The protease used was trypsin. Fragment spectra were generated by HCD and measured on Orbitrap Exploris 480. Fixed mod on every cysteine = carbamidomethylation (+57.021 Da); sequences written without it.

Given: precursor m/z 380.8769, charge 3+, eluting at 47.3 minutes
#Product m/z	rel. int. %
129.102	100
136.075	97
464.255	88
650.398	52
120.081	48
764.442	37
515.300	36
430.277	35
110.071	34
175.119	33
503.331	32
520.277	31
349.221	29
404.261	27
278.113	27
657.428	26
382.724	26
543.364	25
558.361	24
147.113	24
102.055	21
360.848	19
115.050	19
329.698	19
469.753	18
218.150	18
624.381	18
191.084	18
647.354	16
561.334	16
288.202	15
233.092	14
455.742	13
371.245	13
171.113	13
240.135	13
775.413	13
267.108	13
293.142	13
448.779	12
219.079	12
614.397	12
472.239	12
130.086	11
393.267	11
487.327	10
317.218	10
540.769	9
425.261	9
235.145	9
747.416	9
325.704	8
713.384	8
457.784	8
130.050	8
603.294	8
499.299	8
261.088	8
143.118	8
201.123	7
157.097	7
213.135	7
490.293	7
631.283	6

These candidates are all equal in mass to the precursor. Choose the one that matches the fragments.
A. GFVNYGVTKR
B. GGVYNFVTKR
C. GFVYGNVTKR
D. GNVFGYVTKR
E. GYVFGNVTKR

It's B: GGVYNFVTKR. Ion matches (b and y): 3 for A, 9 for B, 3 for C, 3 for D and 3 for E.

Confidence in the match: 99%
Explained peaks:
- 136.08: imm(Y)
- 464.26: y7²⁺
- 650.40: y5
- 120.08: imm(F)
- 764.44: y6
- 175.12: y1
- 503.33: y4
- 404.26: y3
- 382.72: y6²⁺
- 115.05: b2
- 455.74: y7-NH3²⁺
- 747.42: y6-NH3
- 325.70: y5²⁺